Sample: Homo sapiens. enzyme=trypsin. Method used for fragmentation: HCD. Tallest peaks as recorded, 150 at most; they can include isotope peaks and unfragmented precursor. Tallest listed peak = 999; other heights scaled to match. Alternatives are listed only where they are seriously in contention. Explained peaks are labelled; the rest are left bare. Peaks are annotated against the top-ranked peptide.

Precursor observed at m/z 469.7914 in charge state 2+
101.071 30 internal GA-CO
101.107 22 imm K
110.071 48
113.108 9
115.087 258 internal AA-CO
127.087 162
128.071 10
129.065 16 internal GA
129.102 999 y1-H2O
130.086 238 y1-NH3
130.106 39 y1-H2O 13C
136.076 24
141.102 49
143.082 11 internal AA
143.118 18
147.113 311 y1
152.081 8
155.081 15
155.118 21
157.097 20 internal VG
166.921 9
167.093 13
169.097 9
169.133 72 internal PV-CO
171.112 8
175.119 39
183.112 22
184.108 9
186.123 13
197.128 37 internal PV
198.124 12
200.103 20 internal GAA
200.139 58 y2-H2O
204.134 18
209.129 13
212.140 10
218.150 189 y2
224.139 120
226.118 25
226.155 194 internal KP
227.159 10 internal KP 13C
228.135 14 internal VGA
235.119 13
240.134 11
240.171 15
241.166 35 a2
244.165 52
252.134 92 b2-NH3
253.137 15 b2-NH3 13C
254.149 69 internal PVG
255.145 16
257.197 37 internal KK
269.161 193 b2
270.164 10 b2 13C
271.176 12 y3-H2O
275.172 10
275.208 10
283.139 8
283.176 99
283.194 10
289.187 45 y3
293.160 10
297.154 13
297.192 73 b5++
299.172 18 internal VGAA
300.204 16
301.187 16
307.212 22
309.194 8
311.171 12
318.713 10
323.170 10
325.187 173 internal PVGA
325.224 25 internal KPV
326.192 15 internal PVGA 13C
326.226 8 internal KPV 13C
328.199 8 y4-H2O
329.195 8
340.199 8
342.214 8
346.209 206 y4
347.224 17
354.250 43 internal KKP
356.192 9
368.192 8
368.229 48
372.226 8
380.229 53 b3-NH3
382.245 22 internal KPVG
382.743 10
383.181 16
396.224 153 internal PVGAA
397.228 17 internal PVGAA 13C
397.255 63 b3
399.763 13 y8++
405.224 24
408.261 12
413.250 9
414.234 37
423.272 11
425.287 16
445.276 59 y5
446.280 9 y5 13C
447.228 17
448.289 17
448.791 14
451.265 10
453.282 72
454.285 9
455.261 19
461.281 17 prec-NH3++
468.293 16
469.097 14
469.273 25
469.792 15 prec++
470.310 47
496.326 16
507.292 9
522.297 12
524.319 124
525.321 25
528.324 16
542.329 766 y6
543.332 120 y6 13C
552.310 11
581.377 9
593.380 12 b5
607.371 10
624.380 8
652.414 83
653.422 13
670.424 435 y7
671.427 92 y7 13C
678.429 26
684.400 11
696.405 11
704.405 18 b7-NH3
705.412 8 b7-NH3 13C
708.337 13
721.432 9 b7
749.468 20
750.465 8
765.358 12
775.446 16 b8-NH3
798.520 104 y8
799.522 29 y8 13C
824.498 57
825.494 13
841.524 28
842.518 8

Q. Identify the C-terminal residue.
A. Lysine (K).

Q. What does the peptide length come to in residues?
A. Residue count: 9.

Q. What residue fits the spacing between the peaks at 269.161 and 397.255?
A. The observed gap, 128.094, agrees with the residue mass of lysine (K), 128.095.

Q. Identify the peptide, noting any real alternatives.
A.
* (+43.01)-PKKPVGAAK	very high

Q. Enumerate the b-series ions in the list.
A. b2, b3, b5 and b7.

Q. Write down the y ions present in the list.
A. y1, y2, y3, y4, y5, y6, y7 and y8.

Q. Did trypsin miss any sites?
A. The peptide has 1, after K2.

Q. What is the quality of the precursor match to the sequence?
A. m/z (calc) = 469.7927; error = -2.8 ppm.